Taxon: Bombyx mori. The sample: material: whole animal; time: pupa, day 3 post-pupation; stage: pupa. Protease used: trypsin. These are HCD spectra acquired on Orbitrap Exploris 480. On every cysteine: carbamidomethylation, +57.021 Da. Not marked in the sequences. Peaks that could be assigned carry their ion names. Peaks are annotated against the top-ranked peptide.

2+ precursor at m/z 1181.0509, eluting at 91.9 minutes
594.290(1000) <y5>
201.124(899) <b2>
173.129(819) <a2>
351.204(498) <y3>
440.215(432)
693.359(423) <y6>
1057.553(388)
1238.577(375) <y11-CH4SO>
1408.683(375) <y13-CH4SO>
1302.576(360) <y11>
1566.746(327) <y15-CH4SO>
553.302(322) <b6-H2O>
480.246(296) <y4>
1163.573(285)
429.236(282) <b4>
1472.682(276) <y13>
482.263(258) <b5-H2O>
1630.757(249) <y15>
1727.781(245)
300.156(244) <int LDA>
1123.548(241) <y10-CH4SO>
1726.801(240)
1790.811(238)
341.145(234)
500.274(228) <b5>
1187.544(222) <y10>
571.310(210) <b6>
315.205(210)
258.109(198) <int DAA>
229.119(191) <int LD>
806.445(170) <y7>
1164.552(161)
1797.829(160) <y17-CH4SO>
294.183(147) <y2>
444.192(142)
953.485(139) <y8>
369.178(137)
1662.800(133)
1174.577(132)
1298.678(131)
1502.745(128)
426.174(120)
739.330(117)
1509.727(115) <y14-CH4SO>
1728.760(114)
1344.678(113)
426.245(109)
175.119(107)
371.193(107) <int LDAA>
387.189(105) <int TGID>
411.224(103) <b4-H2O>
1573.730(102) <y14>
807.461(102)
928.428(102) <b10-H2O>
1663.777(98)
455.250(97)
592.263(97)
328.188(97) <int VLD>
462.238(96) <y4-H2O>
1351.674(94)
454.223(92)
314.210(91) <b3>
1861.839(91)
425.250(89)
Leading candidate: TVLDAACGTGIDSM(+15.99)M(+15.99)LVNEGFK [90%]
PTMs: oxidation on M14 and oxidation on M15; Share of listed intensity explained: 68%; Source protein: Glycine N-methyltransferase (101738705, A0A8R2M244); Residues: 61-82; Species: Bombyx mori; Order taken from the database: T1-V2, G10-I11, S13-M14, F21-K22